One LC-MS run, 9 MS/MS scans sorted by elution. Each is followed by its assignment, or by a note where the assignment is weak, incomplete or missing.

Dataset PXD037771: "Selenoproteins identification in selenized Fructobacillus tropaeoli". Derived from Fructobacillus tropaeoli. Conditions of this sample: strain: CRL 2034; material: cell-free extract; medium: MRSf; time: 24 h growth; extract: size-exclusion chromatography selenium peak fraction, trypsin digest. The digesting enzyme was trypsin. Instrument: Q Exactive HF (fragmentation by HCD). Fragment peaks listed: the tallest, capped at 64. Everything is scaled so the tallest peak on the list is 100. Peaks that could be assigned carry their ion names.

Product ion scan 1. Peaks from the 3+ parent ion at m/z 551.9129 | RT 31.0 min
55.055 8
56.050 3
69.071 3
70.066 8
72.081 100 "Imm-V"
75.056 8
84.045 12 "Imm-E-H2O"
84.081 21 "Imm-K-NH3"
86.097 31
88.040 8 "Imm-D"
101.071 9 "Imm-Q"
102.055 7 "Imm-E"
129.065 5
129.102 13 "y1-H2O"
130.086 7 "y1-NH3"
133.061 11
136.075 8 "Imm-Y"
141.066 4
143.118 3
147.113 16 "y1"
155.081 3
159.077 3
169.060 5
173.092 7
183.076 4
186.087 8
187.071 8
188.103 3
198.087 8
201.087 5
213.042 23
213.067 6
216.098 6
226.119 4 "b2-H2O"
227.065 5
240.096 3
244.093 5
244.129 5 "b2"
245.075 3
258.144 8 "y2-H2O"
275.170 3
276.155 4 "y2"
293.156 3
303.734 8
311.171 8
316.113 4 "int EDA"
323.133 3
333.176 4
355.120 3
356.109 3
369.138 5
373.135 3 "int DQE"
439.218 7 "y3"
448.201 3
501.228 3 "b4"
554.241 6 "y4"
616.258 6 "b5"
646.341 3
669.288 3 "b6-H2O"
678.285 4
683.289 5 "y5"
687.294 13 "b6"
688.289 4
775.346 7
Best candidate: KDQEDAVGQEDYEK, probability 99%
Modified residues: none
Theoretical neutral mass: 1652.7166 Da
Order not shown by the fragments: K1-D2, Q3-E4, V7-Q9

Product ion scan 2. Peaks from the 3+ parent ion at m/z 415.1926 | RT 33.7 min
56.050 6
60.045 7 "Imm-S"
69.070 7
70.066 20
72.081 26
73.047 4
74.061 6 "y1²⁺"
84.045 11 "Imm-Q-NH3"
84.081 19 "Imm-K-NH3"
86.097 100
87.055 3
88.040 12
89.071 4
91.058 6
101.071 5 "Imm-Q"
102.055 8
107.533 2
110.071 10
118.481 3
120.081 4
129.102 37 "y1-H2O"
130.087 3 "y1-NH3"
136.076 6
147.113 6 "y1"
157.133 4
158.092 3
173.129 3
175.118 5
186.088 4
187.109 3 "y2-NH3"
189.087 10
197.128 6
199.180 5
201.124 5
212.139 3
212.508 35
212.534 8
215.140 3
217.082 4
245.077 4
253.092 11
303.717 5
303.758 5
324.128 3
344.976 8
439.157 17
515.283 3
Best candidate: TTTSQM(+15.99)TSWGK, probability 60%

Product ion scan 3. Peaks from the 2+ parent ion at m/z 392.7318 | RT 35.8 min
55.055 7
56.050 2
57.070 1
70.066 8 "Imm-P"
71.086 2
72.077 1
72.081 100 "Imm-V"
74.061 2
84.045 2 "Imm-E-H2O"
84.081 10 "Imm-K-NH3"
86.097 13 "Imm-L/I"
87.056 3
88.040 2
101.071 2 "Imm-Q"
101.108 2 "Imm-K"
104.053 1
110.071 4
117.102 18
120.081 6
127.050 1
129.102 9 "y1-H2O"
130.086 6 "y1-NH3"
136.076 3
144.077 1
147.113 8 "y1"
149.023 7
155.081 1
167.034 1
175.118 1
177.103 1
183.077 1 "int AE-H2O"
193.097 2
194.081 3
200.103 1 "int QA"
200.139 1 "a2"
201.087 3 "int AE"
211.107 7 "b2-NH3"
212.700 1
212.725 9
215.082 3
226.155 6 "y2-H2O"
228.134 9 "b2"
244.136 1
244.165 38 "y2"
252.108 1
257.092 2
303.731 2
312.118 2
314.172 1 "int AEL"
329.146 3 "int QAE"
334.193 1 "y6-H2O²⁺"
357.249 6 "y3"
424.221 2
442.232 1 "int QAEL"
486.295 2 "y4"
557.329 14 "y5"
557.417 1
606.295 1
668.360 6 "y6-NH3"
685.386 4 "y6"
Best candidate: VQAELPK, probability 99%
Modified residues: none
Theoretical neutral mass: 783.4491 Da
Order not shown by the fragments: none

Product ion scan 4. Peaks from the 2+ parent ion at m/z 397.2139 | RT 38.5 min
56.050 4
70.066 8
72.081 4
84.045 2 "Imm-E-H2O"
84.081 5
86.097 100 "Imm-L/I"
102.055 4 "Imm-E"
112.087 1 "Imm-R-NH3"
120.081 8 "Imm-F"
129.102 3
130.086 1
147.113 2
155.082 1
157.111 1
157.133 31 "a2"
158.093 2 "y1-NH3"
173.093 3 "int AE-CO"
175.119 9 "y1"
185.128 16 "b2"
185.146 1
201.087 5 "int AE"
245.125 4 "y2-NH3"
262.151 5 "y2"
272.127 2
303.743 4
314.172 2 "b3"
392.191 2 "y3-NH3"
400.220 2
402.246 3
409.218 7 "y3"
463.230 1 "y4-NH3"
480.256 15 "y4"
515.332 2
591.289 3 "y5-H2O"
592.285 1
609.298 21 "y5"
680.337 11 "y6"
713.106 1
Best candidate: LAEAFSR, probability 99%
Modified residues: none
Theoretical neutral mass: 792.4130 Da
Order not shown by the fragments: none

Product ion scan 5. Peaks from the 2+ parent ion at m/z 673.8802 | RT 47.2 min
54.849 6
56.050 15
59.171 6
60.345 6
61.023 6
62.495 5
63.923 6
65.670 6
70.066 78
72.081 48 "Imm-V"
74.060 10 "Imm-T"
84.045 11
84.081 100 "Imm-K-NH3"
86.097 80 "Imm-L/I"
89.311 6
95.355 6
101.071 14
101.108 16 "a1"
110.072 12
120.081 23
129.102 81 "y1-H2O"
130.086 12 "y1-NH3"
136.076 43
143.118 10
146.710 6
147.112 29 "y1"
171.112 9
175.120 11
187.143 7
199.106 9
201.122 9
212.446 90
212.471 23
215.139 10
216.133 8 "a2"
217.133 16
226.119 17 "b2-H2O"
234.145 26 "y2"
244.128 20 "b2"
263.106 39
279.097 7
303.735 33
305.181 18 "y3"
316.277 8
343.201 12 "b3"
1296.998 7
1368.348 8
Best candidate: KDVADLSVTIASK, probability 90%
Modified residues: none
Theoretical neutral mass: 1345.7453 Da
Order not shown by the fragments: K1-D2, A4-I10

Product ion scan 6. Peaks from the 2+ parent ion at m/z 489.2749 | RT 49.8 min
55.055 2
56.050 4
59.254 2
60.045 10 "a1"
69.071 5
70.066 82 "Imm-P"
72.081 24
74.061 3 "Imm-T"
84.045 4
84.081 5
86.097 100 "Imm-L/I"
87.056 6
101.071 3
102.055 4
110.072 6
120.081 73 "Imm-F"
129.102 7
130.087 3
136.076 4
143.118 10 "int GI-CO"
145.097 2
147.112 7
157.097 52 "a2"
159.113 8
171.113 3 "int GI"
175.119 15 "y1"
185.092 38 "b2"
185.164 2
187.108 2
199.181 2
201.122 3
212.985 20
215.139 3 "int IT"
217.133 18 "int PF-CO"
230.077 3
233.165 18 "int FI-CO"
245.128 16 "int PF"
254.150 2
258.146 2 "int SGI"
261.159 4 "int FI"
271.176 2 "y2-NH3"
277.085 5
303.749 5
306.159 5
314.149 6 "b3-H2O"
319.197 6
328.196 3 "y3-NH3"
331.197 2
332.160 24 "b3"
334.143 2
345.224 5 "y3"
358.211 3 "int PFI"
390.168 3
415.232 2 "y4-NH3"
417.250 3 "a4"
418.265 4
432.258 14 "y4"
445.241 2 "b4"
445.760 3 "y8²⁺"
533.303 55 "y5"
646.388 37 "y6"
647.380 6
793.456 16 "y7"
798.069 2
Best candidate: SPFITSGIR, probability 99%
Modified residues: none
Theoretical neutral mass: 976.5342 Da
Order not shown by the fragments: G7-I8

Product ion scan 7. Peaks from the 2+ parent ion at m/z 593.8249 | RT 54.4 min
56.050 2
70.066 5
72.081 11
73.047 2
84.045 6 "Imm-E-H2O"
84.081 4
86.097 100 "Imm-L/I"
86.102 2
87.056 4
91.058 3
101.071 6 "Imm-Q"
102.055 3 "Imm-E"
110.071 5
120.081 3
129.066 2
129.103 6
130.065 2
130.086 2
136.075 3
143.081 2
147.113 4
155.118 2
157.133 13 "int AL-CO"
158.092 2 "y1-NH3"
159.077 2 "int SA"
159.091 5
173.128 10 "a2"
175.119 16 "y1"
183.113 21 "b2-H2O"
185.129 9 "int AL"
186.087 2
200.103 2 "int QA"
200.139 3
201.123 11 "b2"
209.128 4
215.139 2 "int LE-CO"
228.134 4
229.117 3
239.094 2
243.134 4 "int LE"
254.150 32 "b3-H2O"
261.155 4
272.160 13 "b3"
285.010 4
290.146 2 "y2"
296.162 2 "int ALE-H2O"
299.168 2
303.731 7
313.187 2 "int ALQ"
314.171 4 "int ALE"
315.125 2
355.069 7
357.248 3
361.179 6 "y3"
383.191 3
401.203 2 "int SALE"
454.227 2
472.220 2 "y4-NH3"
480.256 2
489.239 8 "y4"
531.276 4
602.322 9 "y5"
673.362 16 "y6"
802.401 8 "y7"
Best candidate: LSALEALQADR, probability 99%
Modified residues: none
Theoretical neutral mass: 1185.6354 Da
Order not shown by the fragments: L1-S2

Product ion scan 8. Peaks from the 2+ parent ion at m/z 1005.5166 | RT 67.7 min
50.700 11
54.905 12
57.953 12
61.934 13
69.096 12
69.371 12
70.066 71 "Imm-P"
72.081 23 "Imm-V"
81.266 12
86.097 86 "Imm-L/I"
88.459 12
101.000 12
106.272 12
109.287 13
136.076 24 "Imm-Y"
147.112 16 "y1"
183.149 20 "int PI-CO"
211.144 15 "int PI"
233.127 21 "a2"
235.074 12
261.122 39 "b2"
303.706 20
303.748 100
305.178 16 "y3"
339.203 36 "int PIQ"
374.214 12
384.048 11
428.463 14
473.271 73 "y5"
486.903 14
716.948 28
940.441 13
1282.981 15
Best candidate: YPIQSFPFEVTDLPAGTK, probability 90%
Modified residues: none
Theoretical neutral mass: 2009.0146 Da
Order not shown by the fragments: Y1-P2, I3-L13, P14-A15, G16-T17

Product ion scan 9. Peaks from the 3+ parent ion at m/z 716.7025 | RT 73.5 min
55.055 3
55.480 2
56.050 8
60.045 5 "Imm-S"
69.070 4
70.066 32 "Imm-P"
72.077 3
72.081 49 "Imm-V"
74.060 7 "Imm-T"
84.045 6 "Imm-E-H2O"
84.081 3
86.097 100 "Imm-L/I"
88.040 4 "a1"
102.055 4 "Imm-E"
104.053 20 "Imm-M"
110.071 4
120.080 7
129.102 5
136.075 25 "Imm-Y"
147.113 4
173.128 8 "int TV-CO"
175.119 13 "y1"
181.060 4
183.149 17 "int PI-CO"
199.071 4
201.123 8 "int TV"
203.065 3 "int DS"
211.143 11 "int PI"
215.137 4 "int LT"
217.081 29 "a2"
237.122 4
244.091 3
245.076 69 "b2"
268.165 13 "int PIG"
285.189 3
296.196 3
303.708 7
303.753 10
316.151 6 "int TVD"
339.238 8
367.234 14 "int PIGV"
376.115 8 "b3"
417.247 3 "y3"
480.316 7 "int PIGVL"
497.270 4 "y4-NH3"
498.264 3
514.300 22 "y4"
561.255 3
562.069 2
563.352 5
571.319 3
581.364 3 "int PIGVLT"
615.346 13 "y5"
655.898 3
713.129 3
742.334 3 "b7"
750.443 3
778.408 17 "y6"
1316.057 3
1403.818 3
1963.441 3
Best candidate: DEMPIGVLTVDSIYTPIER, probability 90%
Modified residues: none
Theoretical neutral mass: 2147.0820 Da
Order not shown by the fragments: D1-E2, P4-V7, L8-I13, I17-E18